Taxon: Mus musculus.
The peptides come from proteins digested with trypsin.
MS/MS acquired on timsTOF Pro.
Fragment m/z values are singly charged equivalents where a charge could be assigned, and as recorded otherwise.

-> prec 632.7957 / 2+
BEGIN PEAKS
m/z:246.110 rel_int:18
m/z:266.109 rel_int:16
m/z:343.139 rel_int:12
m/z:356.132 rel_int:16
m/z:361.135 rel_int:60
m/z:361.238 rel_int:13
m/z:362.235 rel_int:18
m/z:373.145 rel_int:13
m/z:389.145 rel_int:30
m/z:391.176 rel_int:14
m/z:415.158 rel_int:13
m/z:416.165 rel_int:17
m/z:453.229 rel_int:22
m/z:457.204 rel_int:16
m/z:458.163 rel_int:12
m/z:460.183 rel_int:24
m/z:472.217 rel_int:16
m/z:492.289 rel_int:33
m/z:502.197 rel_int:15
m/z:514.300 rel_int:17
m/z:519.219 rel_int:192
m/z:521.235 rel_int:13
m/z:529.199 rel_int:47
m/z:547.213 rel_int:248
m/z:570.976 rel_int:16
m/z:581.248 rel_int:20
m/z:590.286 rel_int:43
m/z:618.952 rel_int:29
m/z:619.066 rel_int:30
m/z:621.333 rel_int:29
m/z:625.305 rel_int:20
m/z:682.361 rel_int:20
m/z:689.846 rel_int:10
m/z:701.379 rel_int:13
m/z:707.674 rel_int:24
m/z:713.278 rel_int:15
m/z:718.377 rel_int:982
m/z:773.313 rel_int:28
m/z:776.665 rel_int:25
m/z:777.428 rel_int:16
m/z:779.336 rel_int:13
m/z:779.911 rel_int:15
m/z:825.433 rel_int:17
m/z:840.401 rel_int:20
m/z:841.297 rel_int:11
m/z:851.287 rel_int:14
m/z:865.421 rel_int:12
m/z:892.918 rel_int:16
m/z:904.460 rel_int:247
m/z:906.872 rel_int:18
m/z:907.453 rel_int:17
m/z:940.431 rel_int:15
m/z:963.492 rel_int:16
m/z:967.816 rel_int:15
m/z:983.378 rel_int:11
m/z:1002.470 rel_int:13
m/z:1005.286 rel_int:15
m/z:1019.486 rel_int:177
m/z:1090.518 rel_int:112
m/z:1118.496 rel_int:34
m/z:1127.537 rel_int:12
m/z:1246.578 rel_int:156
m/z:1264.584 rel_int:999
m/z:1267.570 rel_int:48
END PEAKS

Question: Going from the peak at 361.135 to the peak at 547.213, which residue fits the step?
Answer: The observed gap, 186.078, agrees with the residue mass of tryptophan (W), 186.079.

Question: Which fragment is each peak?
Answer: b3 = 246.110, b4 = 361.135, y2 = 361.238, int(SADW) = 460.183, y3 = 492.289, a5 = 519.219, b5-H2O = 529.199, b5 = 547.213, y4 = 621.333, y5 = 718.377, b7 = 773.313, y6 = 904.460, y7-NH3 = 1002.470, y7 = 1019.486, y8 = 1090.518, b9 = 1118.496, precursor = 1264.584

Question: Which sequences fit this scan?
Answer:
* SSADWPEMK(hib)K	very likely, 85%
* SSADWPEMKK(hib)	long shot, 5%

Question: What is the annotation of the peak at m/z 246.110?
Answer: Ion b3 is the peak at m/z 246.110: the first 3 residues (SSA), charge 1+.

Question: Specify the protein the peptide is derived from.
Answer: Alpha-methylacyl-CoA racemase (Amacr, O09174), residues 259 to 268.